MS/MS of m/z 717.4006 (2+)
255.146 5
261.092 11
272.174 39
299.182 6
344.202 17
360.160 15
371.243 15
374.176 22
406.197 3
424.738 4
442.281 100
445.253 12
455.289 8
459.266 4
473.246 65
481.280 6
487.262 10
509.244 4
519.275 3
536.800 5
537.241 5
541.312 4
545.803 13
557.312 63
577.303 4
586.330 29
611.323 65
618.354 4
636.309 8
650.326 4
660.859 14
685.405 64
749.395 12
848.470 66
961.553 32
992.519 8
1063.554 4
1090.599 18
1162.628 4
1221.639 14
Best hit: IVMELYKDAVPR
Conf.: firm
Mods: none; Monoisotopic mass: 1432.7748 Da; Mass error: +8.2 ppm; Intensity explained: 93%; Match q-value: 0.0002; Source protein: Peptidyl-prolyl cis-trans isomerase (LOC123402860, A0A8I6Y1Y4); Location: 20-31
Peak identities: 442.281: y4, 848.470: y7, 473.246: b4, 611.323: y10++, 685.405: y6, 557.312: y5, 272.174: y2, 961.553: y8, 586.330: b5, 374.176: internal-MEL, 1090.599: y9, 344.202: b3, 371.243: y3, 360.160: internal-VME, 1221.639: y10, 660.859: y11++, 545.803: y9++, 749.395: b6, 445.253: a4, 261.092: internal-ME, 992.519: b8, 481.280: y8++, 255.146: y2-NH3, 537.241: internal-MELY, 536.800: y9-H2O++, 424.738: y7++, 1162.628: b10, 1063.554: b9, 406.197: internal-ELY

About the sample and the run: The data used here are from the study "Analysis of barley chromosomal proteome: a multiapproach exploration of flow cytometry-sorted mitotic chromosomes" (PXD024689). The sample material stems from Hordeum vulgare. Conditions of this sample: strain: Morex. Digested with trypsin. Acquisition instrument: maXis.